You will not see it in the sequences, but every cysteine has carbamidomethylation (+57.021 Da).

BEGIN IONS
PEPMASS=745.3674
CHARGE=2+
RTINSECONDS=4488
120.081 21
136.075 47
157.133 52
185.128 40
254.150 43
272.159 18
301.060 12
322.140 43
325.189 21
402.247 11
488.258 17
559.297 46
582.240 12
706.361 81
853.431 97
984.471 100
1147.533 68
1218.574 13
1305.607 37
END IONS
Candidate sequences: {"ALSAYMFFAQANR": "99%"}
Mods: none
Elemental formula: C68H100N18O18S
Calculated monoisotopic mass: 1488.7184 Da
Matched intensity: 95%
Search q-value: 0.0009
Order not fixed by the main ion series: A1-L2, Q10-R13
Assigned peaks:
* 120.081 = immonium F
* 136.075 = immonium Y
* 157.133 = a2
* 185.128 = b2
* 254.150 = b3-H2O
* 272.159 = b3
* 322.140 = int. SAY
* 325.189 = b4-H2O
* 488.258 = y4
* 559.297 = y5
* 706.361 = y6
* 853.431 = y7
* 984.471 = y8
* 1147.533 = y9
* 1218.574 = y10
* 1305.607 = y11

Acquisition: Conditions of this sample: organism: Medusavirus; material: purified virus particles; extract: whole virion proteins, tryptic digest; genome: AP018495. Proteins were digested with trypsin. Instrument of acquisition: Q Exactive Plus.